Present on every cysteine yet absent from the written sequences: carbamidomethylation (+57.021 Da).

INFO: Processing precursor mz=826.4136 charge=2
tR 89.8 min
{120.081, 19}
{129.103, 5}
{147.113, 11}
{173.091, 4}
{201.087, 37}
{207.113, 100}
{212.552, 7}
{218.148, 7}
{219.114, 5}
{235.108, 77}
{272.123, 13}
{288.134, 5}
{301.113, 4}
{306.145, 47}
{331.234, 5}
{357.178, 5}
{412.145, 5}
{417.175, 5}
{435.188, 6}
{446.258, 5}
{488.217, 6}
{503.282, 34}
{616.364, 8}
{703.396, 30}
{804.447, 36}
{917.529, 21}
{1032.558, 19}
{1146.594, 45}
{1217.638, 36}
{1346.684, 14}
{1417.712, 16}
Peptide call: SFAEANDLTSIGDLAK
Match probability: 99%
PTMs: none
Molecular formula: C71H114N18O27
Backbone bonds with an ion: 14 of 15
Measured neutral mass: 1650.813 Da
Fragment ions:
* 120.081 = imm F
* 129.103 = y1-H2O
* 147.113 = y1
* 173.091 = int(AE-CO)
* 201.087 = int(AE)
* 207.113 = a2
* 218.148 = y2
* 219.114 = int(FA)
* 235.108 = b2
* 272.123 = int(AEA)
* 288.134 = b3-H2O
* 301.113 = int(AND)
* 306.145 = b3
* 331.234 = y3
* 357.178 = int(GDLA)
* 417.175 = b4-H2O
* 435.188 = b4
* 446.258 = y4
* 488.217 = b5-H2O
* 503.282 = y5
* 616.364 = y6
* 703.396 = y7
* 804.447 = y8
* 917.529 = y9
* 1032.558 = y10
* 1146.594 = y11
* 1217.638 = y12
* 1346.684 = y13
* 1417.712 = y14

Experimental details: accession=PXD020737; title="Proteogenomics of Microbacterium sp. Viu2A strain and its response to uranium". Taxonomy: Microbacterium sp. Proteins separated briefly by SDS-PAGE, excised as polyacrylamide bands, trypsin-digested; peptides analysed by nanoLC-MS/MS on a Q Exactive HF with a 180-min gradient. Sample conditions: strain: Viu2A. The protein sample was treated with trypsin for digestion. Instrument for these spectra: Q Exactive HF.